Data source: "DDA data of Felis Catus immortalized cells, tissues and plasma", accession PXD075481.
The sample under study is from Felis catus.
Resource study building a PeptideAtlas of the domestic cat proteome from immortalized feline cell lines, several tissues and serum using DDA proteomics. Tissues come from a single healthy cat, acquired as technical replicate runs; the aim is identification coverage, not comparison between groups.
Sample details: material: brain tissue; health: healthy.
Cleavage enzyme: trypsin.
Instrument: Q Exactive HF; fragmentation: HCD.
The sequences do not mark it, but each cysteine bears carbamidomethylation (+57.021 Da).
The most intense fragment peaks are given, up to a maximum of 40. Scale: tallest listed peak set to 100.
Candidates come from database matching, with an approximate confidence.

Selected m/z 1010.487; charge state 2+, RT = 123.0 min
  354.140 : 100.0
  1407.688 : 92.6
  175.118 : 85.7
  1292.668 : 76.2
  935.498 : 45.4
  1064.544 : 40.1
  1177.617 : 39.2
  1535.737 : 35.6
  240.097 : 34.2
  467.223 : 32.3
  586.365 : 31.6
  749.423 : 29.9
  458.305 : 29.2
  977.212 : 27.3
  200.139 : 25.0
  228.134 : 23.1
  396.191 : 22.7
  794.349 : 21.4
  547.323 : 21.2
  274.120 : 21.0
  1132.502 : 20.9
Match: EQNLQDDLEWYQALVR
Reliability: 99%
Modified residues: none
Formula: C89H134N24O30
Cleavages seen: 10 of 15
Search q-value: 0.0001
Organism: Felis catus
Precursor neutral mass: 2018.959 Da
Stretches of unproven order: E1-L4, A13-V15
Annotation:
  354.140 : 100.0 b3-H2O
  1407.688 : 92.6 y11
  175.118 : 85.7 y1
  1292.668 : 76.2 y10
  935.498 : 45.4 y7
  1064.544 : 40.1 y8
  1177.617 : 39.2 y9
  1535.737 : 35.6 y12
  240.097 : 34.2 b2-H2O
  467.223 : 32.3 b4-H2O
  586.365 : 31.6 y5
  749.423 : 29.9 y6
  458.305 : 29.2 y4
  977.212 : 27.3 unknown
  200.139 : 25.0 NL-CO internal
  228.134 : 23.1 NL internal
  396.191 : 22.7 unknown
  794.349 : 21.4 unknown
  547.323 : 21.2 unknown
  274.120 : 21.0 unknown
  1132.502 : 20.9 unknown